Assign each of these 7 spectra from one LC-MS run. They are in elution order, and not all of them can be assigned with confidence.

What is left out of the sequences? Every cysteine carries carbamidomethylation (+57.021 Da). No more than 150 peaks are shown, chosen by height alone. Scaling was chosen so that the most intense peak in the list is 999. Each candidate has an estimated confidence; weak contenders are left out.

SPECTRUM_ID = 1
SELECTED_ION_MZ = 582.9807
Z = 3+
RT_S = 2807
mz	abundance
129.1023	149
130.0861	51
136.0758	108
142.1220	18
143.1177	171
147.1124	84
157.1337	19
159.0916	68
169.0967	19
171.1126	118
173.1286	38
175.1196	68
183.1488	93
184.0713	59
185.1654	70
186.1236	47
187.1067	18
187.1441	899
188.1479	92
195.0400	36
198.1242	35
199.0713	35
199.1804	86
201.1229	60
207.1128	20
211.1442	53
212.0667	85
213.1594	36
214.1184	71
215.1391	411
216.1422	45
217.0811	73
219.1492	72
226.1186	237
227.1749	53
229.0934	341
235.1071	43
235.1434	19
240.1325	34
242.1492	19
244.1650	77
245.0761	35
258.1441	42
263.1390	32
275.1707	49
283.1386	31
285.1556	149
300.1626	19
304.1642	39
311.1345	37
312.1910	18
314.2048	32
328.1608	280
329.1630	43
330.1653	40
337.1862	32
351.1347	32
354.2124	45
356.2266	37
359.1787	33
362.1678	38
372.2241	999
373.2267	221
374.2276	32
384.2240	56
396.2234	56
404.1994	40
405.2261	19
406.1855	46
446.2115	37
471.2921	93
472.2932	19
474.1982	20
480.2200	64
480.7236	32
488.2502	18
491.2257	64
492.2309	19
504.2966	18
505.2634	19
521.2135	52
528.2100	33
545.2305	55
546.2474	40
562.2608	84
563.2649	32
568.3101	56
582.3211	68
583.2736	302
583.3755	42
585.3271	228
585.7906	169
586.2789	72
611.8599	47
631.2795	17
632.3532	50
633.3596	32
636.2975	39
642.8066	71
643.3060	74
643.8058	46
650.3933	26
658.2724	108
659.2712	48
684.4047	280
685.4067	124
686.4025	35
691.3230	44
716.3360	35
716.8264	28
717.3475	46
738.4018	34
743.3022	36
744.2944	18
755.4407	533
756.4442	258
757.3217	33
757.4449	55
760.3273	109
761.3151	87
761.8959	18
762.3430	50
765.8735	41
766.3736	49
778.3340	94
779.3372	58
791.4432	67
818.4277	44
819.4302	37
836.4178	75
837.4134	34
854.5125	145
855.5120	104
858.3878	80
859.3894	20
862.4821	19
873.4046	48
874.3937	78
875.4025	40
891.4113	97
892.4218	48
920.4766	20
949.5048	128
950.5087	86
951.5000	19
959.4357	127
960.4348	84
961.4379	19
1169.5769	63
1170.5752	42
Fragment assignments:
y1 147.1124
y2 275.1707
y3 372.2241
y4 471.2921
y6 684.4047
y7 755.4407
y8 854.5125
b2 229.0934
b3 328.1608
b4 491.2257
b5 562.2608
b7 778.3340
b8 891.4113
y1-H2O 129.1023
y1-NH3 130.0861
y2-NH3 258.1441
y3-H2O 354.2124
y5-NH3 568.3101
b2-NH3 212.0667
b3-NH3 311.1345
b4-NH3 474.1982
b5-NH3 545.2305
b6-H2O 631.2795
b7-H2O 760.3273
b7-NH3 761.3151
b8-H2O 873.4046
b8-NH3 874.3937
a3 300.1626
VA-CO internal 143.1177
VA internal 171.1126
LV-CO internal 185.1654
NV-CO internal 186.1236
PQ-CO internal 198.1242
SE-H2O internal 199.0713
YA-CO internal 207.1128
LV internal 213.1594
NV internal 214.1184
SE internal 217.0811
PQ internal 226.1186
YA internal 235.1071
VY-CO internal 235.1434
VY internal 263.1390
AVN internal 285.1556
SEL internal 330.1653
VAVN internal 384.2240
immonium Y 136.0758
b3 13C 329.1630
y3 13C 373.2267
y3 13C2 374.2276
y4 13C 472.2932
b4 13C 492.2309
b5 13C 563.2649
y6 13C 685.4067
y7 13C 756.4442
y7 13C2 757.4449
b7 13C 779.3372
y8 13C 855.5120
b8-NH3 13C 875.4025
b8 13C 892.4218
Candidate: NNVYASELVAVNVPQK via the M+2 peak
ID confidence: 99%
Alternatives: none

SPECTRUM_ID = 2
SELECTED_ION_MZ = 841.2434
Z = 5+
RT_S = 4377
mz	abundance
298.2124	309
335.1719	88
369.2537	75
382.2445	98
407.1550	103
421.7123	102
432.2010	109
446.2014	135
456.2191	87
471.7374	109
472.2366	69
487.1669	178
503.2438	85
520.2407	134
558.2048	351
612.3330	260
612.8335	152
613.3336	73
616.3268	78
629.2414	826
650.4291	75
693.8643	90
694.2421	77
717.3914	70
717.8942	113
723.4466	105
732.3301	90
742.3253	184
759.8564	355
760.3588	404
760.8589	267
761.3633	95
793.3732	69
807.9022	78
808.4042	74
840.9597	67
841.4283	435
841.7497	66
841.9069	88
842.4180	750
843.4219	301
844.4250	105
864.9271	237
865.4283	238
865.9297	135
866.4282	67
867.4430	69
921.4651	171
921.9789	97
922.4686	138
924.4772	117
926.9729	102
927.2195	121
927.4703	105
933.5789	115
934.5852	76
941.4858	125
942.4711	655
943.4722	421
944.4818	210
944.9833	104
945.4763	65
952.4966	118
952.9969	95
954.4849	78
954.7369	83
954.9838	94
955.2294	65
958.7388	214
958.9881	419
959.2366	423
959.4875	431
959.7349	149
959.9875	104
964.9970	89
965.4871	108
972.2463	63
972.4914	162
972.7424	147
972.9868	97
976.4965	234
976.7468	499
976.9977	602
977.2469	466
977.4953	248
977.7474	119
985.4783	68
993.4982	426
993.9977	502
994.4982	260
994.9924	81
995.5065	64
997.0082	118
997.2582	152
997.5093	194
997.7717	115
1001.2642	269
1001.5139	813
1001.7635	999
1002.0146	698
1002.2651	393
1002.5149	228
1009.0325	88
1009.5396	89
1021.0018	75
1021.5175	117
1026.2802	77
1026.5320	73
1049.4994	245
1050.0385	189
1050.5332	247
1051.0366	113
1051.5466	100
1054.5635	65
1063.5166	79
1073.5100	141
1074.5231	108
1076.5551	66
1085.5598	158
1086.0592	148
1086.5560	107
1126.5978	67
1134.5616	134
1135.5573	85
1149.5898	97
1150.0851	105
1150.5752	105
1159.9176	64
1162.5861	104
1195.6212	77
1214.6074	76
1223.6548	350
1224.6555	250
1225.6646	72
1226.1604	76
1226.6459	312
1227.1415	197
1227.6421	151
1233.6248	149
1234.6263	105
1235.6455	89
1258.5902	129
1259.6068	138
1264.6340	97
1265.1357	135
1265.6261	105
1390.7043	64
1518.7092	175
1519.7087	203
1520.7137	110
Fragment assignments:
y3 432.2010
y4 503.2438
y5 616.3268
y7++ 421.7123
y8 941.4858
y10 1126.5978
y11 1223.6548
y11++ 612.3330
y12++ 693.8643
y14++ 807.9022
y15++ 864.9271
y16++ 921.4651
y17++ 964.9970
y18++ 993.4982
y19++ 1050.0385
y20++ 1085.5598
y21++ 1149.5898
y23++ 1264.6340
b3 298.2124
b4 369.2537
b35+++ 1195.6212
y20-H2O++ 1076.5551
PGKV internal 382.2445
LNNN internal 456.2191
LTEQ internal 472.2366
y11++ 13C 612.8335
y11++ 13C2 613.3336
y14++ 13C 808.4042
y15++ 13C 865.4283
y15++ 13C2 865.9297
y15++ 13C3 866.4282
y18++ 13C 993.9977
y18++ 13C2 994.4982
y18++ 13C3 994.9924
y19++ 13C 1050.5332
y19++ 13C2 1051.0366
y19++ 13C3 1051.5466
y20++ 13C 1086.0592
y20++ 13C2 1086.5560
y21++ 13C 1150.0851
y11 13C 1224.6555
y11 13C2 1225.6646
y23++ 13C 1265.1357
Candidate: VVVAGAGGINHDELVKLTEQALGSLNNNYPGKVPEIAPCR via the M+2 peak
ID confidence: 65%
Alternatives: VVVAGAGGIN[Deamidated]HDELVKLTEQALGSLNNNYPGKVPEIAPCR via the M+1 peak 25%

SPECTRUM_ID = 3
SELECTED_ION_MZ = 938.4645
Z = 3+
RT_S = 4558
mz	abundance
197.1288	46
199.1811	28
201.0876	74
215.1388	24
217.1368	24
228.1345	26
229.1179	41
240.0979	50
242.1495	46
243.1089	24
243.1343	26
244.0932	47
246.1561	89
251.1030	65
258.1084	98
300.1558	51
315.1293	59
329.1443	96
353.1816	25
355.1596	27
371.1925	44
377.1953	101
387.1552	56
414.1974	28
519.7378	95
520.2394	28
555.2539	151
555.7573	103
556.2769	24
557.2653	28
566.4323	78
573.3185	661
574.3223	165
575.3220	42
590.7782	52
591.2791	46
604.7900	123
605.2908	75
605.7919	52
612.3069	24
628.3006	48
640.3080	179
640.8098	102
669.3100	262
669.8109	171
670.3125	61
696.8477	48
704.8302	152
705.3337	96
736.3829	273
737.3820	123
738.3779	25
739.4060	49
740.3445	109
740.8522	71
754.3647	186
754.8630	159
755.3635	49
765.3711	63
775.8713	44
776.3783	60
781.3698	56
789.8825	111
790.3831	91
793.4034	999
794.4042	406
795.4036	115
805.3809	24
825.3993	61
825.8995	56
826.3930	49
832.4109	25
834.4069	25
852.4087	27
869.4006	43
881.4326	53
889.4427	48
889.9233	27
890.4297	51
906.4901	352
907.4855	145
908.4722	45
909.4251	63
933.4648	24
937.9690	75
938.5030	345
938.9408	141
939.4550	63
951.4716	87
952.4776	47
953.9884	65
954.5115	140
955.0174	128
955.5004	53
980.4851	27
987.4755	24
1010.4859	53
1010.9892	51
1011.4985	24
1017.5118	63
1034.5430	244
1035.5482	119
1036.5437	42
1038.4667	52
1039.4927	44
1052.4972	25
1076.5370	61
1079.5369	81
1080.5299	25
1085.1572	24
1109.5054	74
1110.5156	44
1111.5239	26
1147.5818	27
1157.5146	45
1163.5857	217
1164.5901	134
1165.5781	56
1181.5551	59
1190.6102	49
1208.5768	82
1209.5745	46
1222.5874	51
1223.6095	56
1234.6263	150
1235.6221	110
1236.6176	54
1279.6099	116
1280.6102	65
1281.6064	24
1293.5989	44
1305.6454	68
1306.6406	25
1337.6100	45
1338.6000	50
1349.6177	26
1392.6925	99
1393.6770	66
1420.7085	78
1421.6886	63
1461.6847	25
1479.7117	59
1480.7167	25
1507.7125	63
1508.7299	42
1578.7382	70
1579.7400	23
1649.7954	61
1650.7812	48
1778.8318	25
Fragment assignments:
y2 246.1561
y3 377.1953
y5 573.3185
y6 736.3829
y7 793.4034
y8 906.4901
y9 1034.5430
y10 1163.5857
y11 1234.6263
y12 1305.6454
y25+++ 881.4326
b8 765.3711
b9 852.4087
b10 951.4716
b11 1079.5369
b12 1208.5768
b12++ 604.7900
b13 1279.6099
b13++ 640.3080
b14 1392.6925
b14++ 696.8477
b15 1507.7125
b15++ 754.3647
b16 1578.7382
b16++ 789.8825
b17 1649.7954
b17++ 825.3993
b18 1778.8318
b18++ 889.9233
b20++ 1010.4859
y7-NH3 776.3783
y9-NH3 1017.5118
b10-H2O 933.4648
b16-NH3++ 781.3698
PV internal 197.1288
EA internal 201.0876
VQ internal 228.1345
LD internal 229.1179
QE-H2O internal 240.0979
QL internal 242.1495
QE internal 258.1084
ALD internal 300.1558
QEA internal 329.1443
EQL-H2O internal 353.1816
EQL internal 371.1925
y5 13C 574.3223
y5 13C2 575.3220
b12++ 13C 605.2908
b12++ 13C2 605.7919
b13++ 13C 640.8098
y6 13C 737.3820
b15++ 13C 754.8630
b15++ 13C2 755.3635
b16++ 13C 790.3831
y7 13C 794.4042
y7 13C2 795.4036
b17++ 13C 825.8995
b18++ 13C 890.4297
y8 13C 907.4855
b10 13C 952.4776
b20++ 13C 1010.9892
b20++ 13C2 1011.4985
y9 13C 1035.5482
y9 13C2 1036.5437
y10 13C 1164.5901
b12 13C 1209.5745
y11 13C 1235.6221
y11 13C2 1236.6176
b13 13C 1280.6102
b13 13C2 1281.6064
y12 13C 1306.6406
b16 13C 1579.7400
Candidate: VAPSMAAHSVQEALDAAEQLGYPVMAR via the M+1 peak
ID confidence: 99%
Alternatives: none

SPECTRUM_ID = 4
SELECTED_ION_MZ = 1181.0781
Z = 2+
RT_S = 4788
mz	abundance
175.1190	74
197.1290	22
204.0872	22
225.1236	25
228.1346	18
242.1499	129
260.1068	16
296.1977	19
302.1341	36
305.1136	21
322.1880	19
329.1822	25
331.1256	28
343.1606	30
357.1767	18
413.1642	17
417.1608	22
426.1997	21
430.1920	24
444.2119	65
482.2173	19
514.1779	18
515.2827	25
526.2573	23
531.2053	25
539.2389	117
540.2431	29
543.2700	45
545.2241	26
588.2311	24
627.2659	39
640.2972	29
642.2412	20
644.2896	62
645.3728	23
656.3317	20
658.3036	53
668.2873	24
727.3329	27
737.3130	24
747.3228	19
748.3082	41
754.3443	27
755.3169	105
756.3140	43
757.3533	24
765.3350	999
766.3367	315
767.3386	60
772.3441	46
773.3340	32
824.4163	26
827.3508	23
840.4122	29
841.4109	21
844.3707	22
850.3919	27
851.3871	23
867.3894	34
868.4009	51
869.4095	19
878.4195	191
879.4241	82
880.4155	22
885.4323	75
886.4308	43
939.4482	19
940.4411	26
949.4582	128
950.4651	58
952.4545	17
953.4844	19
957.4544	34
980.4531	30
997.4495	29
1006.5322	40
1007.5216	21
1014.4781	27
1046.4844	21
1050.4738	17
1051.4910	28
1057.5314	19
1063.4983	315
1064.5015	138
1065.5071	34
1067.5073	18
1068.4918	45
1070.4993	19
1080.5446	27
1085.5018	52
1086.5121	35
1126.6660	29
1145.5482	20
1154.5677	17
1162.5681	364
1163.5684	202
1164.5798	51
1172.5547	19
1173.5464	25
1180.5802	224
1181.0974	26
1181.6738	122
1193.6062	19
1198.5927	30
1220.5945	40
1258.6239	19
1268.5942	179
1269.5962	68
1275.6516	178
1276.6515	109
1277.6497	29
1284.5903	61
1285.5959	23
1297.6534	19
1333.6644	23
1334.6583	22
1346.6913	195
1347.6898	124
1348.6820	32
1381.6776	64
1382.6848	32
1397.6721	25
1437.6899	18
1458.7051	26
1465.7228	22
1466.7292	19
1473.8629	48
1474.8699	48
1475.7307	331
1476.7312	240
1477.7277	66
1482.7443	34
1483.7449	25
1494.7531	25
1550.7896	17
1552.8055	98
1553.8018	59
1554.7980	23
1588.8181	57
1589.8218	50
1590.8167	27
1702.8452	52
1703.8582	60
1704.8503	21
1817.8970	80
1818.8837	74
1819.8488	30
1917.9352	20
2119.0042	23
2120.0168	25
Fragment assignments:
y1 175.1190
y2 322.1880
y3 482.2173
y4 539.2389
y5 668.2873
y6 765.3350
y7 878.4195
y8 949.4582
y9 1063.4983
y10 1162.5681
y11 1275.6516
y12 1346.6913
y13 1475.7307
y14 1588.8181
y15 1702.8452
y16 1817.8970
y19 2119.0042
b2 242.1499
b3 329.1822
b4 444.2119
b6 658.3036
b7 772.3441
b8 885.4323
b9 1014.4781
b10 1085.5018
b11 1198.5927
b12 1297.6534
b14 1482.7443
y6-H2O 747.3228
y6-NH3 748.3082
y9-NH3 1046.4844
y10-NH3 1145.5482
y11-NH3 1258.6239
y13-NH3 1458.7051
y19-NH3++ 1051.4910
b2-NH3 225.1236
b4-H2O 426.1997
b5-NH3 526.2573
b6-H2O 640.2972
b7-H2O 754.3443
b7-NH3 755.3169
b8-NH3 868.4009
b9-NH3 997.4495
b10-H2O 1067.5073
b10-NH3 1068.4918
b14-NH3 1465.7228
prec++ 1180.5802
NI internal 228.1346
SDV internal 302.1341
QSD internal 331.1256
DNI internal 343.1606
NIE internal 357.1767
SDVD internal 417.1608
QSDV internal 430.1920
y4 13C 540.2431
b7-NH3 13C 756.3140
y6 13C 766.3367
y6 13C2 767.3386
b8-NH3 13C 869.4095
y7 13C 879.4241
b8 13C 886.4308
y8 13C 950.4651
y9 13C 1064.5015
y9 13C2 1065.5071
b10 13C 1086.5121
y10 13C 1163.5684
y10 13C2 1164.5798
y11 13C 1276.6515
y11 13C2 1277.6497
y12 13C 1347.6898
y12 13C2 1348.6820
b14-NH3 13C 1466.7292
y13 13C 1476.7312
y13 13C2 1477.7277
b14 13C 1483.7449
y14 13C 1589.8218
y14 13C2 1590.8167
y15 13C 1703.8582
y15 13C2 1704.8503
y19 13C 2120.0168
Candidate: LQSDVDNIEAIVNALPEGCFR via the M+1 peak
ID confidence: 99%
Alternatives: none

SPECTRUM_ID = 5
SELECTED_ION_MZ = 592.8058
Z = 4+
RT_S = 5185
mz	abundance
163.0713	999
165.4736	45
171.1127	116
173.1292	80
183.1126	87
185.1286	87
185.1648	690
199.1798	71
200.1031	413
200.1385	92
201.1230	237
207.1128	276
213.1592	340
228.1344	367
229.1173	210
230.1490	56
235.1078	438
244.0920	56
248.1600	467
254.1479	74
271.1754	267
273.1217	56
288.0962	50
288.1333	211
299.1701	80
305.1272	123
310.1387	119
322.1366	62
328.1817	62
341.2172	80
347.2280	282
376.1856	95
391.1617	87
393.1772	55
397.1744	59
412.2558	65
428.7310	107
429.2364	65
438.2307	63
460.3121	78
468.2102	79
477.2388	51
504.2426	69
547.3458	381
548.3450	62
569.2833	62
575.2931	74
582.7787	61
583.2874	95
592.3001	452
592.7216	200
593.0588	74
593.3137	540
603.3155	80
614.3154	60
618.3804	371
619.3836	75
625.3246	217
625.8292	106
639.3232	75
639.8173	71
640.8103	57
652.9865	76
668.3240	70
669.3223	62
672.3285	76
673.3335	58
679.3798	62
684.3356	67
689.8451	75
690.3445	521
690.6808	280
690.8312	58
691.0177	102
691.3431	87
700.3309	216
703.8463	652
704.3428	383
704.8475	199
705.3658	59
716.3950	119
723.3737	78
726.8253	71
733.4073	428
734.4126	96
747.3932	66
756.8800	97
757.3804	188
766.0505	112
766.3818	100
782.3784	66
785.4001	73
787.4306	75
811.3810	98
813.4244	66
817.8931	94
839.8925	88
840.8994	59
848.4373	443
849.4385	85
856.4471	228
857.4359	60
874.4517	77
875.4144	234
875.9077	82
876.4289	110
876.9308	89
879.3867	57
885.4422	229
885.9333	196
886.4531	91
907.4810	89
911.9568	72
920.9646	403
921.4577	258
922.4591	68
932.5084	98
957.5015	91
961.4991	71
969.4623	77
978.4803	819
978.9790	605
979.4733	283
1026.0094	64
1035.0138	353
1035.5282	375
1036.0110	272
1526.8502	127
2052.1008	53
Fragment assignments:
y11++ 575.2931
y21++ 1035.5282
b2 171.1127
b3 299.1701
b8 672.3285
a3 271.1754
b8 13C 673.3335
Candidate: IGQGASGTVYTAIETATGMEVAIK
ID confidence: 30%
Alternatives: none

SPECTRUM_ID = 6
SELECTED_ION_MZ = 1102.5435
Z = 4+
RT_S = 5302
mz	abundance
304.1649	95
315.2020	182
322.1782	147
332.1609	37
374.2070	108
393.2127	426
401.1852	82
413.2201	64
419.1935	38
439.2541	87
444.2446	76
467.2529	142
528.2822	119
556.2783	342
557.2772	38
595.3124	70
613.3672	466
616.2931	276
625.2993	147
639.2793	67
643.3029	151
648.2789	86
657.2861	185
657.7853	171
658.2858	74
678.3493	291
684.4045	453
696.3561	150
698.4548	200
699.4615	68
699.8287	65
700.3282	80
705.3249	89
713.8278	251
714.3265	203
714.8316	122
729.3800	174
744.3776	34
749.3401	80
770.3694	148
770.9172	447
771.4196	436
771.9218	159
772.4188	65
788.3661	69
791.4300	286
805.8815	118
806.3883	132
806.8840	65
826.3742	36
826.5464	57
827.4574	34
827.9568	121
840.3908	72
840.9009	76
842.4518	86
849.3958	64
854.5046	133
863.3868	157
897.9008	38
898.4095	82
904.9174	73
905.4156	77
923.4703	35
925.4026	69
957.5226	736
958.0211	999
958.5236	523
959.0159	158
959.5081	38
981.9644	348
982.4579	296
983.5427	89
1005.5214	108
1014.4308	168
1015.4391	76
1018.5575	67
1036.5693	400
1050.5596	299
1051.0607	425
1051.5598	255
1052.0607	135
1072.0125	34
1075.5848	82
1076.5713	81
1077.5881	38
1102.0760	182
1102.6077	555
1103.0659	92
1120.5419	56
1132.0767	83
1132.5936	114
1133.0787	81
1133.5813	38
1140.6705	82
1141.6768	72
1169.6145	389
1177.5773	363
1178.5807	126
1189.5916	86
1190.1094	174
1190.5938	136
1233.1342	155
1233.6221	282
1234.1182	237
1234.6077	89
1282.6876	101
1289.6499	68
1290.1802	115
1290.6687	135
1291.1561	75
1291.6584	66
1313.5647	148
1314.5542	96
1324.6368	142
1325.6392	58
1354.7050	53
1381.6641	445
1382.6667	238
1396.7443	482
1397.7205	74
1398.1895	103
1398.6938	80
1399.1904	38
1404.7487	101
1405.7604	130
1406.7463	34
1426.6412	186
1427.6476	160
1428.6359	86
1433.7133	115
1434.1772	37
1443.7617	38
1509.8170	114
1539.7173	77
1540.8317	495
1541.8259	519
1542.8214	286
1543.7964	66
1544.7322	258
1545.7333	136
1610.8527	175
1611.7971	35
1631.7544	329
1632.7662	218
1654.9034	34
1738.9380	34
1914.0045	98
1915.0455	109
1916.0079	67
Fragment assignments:
y6 698.4548
y7 826.5464
y9 1140.6705
y12 1443.7617
y13 1540.8317
y13++ 770.9172
y14++ 827.4574
y16 1914.0045
y16++ 957.5226
y17++ 1050.5596
y18++ 1132.0767
y19++ 1189.5916
y20++ 1233.1342
y21++ 1289.6499
y23++ 1397.7205
b8 826.3742
b10 1014.4308
b13 1313.5647
b13++ 657.2861
b14 1426.6412
b14++ 713.8278
b15 1539.7173
b15++ 770.3694
b16++ 805.8815
b17++ 849.3958
b13-H2O++ 648.2789
b14-NH3++ 705.3249
b17-H2O++ 840.3908
b18-H2O++ 904.9174
PYL internal 374.2070
PMAI internal 413.2201
PYLPG internal 528.2822
b13++ 13C 657.7853
b13++ 13C2 658.2858
y6 13C 699.4615
b14++ 13C 714.3265
b14++ 13C2 714.8316
y13++ 13C 771.4196
y13++ 13C2 771.9218
y13++ 13C3 772.4188
b16++ 13C 806.3883
b16++ 13C2 806.8840
y14++ 13C 827.9568
b18-H2O++ 13C 905.4156
y16++ 13C 958.0211
y16++ 13C2 958.5236
b10 13C 1015.4391
y17++ 13C 1051.0607
y17++ 13C2 1051.5598
y17++ 13C3 1052.0607
y9 13C 1141.6768
b14 13C 1427.6476
y13 13C 1541.8259
y13 13C2 1542.8214
Candidate: TSDTGNIHGMPMAILASELSDYWPYLPGMDWQKPIISLR via the M+3 peak
ID confidence: 90%
Alternatives: none

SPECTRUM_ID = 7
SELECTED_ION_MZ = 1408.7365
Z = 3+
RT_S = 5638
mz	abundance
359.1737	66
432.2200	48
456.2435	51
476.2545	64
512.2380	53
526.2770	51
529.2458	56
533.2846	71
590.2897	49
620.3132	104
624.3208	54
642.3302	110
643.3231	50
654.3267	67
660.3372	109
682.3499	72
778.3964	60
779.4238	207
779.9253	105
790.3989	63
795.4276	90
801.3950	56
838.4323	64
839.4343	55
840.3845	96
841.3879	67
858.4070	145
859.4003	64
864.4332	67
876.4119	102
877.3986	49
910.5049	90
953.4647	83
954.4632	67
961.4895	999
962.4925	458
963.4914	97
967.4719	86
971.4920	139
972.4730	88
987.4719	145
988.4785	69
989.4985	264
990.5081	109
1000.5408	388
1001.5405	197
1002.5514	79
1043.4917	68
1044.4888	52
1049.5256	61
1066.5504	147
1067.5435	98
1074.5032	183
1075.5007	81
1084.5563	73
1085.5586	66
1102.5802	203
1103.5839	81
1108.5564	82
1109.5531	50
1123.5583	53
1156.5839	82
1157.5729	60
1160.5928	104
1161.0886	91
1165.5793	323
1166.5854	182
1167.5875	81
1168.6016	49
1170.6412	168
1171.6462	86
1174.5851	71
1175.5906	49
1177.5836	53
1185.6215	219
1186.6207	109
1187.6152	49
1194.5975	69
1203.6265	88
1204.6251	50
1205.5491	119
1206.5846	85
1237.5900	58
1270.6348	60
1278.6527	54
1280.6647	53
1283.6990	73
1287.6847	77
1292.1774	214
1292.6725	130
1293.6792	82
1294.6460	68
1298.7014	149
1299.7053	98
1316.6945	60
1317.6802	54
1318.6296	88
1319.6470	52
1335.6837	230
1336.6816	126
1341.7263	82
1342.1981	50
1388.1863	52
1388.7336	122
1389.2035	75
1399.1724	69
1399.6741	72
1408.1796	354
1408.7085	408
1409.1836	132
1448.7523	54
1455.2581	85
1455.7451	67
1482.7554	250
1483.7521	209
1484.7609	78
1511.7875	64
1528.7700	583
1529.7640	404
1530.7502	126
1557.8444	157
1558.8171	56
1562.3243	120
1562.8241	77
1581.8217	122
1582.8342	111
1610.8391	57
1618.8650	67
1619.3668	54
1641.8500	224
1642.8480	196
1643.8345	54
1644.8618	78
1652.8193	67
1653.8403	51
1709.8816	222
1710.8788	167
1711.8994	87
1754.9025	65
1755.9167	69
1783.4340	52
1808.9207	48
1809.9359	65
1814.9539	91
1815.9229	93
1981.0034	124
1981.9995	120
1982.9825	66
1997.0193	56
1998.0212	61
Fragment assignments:
y4 476.2545
y5 533.2846
y6 620.3132
y8 864.4332
y9 961.4895
y10 1108.5564
y11 1165.5793
y12 1278.6527
y13 1335.6837
y14 1482.7554
y15 1581.8217
y17 1709.8816
y18 1808.9207
y20 1981.0034
y23++ 1160.5928
y27++ 1388.1863
b11 1318.6296
b28++ 1528.7700
y13-H2O 1317.6802
GGPF internal 359.1737
ILDN internal 456.2435
PLEGD internal 512.2380
y9 13C 962.4925
y9 13C2 963.4914
y10 13C 1109.5531
y23++ 13C 1161.0886
y11 13C 1166.5854
y11 13C2 1167.5875
y13 13C 1336.6816
y14 13C 1483.7521
y14 13C2 1484.7609
y15 13C 1582.8342
y17 13C 1710.8788
y18 13C 1809.9359
y20 13C 1981.9995
Candidate: FVNEAILCLEEKILDNPLEGDVGAVFGLGFPPFSGGPFR via the M+3 peak
ID confidence: 75%
Alternatives: FVNEAILCLEEKILDN[Deamidated]PLEGDVGAVFGLGFPPFSGGPFR via the M+2 peak 10%

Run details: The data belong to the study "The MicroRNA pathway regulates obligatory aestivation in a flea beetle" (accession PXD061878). The sample under study is from Psylliodes chrysocephalus. The study asks whether the microRNA pathway regulates obligatory summer dormancy (aestivation) in the cabbage stem flea beetle. Female adults fed dsRNA against Dicer-1 and Drosha, or control dsRNA against GFP, were sampled before aestivation (5 days) and during aestivation (15 days), with controls also at 30 days. Whole-body proteomes were compared by label-free quantification. The sample: material: whole body, adult females (pool of 4). Digest: trypsin. Measured on Q Exactive (HCD).